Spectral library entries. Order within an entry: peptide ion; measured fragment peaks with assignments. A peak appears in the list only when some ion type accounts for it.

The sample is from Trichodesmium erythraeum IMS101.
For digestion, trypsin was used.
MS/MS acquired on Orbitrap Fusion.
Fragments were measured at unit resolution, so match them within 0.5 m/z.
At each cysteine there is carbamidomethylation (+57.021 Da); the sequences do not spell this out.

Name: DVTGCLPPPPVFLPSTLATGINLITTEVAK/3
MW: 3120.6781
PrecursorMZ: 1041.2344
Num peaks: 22
215.1 38 b_2
218.1 32 y_2
355.0 43 b_4-H2O
381.2 30 y_7++
446.2 31 y_4
515.1 32 b_5-H2O
547.1 74 y_5
648.3 63 y_6
761.2 86 y_7
874.4 36 y_8
988.4 85 y_9
989.3 40 y_9 13C
1133.4 36 b_11
1134.5 33 b_11 13C
1158.5 100 y_11
1159.5 44 y_11 13C
1190.6 40 y_23++
1239.1 38 y_24++
1259.5 69 y_12
1260.5 41 y_12 13C
1330.7 56 y_13
1331.6 37 y_13 13C
Match probability: 0.99

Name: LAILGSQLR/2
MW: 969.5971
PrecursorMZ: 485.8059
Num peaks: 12
157.0 26 a_2 or y_1-H2O
175.0 30 y_1
185.1 27 b_2
288.1 8 y_2
298.2 15 b_3
399.2 10 y_3-NH3
503.2 9 y_4
560.2 100 y_5
673.3 79 y_6
786.3 43 y_7
787.4 15 y_7 13C
857.4 17 y_8
Match probability: 0.99